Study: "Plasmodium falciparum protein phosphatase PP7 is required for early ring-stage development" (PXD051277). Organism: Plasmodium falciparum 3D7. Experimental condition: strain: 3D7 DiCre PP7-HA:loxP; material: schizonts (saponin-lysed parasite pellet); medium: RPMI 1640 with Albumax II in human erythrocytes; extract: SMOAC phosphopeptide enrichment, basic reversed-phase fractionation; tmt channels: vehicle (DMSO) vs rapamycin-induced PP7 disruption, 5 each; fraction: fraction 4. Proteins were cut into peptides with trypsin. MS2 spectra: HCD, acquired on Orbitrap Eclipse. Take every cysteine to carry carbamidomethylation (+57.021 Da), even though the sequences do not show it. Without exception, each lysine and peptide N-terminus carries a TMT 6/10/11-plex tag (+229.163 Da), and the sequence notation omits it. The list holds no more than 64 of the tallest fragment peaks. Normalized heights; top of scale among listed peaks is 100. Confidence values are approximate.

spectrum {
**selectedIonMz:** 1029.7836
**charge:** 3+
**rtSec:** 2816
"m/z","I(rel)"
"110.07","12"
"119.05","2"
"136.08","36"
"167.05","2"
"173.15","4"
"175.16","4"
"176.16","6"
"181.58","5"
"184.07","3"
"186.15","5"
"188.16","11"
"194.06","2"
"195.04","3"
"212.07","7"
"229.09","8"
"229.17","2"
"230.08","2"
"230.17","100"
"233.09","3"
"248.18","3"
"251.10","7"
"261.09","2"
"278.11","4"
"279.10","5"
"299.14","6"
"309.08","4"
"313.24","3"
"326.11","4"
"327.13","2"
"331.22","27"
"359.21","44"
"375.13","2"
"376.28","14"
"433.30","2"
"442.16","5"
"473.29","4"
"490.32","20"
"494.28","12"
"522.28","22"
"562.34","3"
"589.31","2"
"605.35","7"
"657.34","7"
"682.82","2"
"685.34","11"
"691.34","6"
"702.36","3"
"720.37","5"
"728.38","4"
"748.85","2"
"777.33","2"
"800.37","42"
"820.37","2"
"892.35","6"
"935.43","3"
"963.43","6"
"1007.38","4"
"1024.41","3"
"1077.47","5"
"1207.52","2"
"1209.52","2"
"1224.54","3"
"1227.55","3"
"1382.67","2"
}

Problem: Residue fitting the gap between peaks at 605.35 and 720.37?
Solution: The gap amounts to 115.02; the matching residue is aspartate (D) at residue mass 115.03.

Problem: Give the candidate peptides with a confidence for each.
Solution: {"EYYDYNNNNGDDYNNNRDDNK": 0.99}

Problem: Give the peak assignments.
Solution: 136.08 [imm(Y)] | 229.09 [int(NN)] | 230.08 [int(DN)] | 230.17 [whole tag] | 251.10 [int(YD-CO)] | 278.11 [int(YN)] | 279.10 [int(YD)] | 299.14 [int(YY-CO)] | 327.13 [int(YY)] | 331.22 [a1] | 359.21 [b1] | 376.28 [y1] | 442.16 [int(YYD)] | 473.29 [y2-NH3] | 490.32 [y2] | 494.28 [a2] | 522.28 [b2] | 605.35 [y3] | 657.34 [a3] | 682.82 [y9-NH3++] | 685.34 [b3] | 691.34 [y9++] | 702.36 [y4-H2O] | 720.37 [y4] | 748.85 [y10++] | 800.37 [b4] | 935.43 [a5] | 963.43 [b5] | 1077.47 [b6]

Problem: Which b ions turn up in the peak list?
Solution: b1, b2, b3, b4, b5 and b6.

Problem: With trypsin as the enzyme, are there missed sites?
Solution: It contains 1, located after R17.

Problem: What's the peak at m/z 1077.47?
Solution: mz=1077.47; ion=b6; description=the first 6 residues (EYYDYN), charge 1+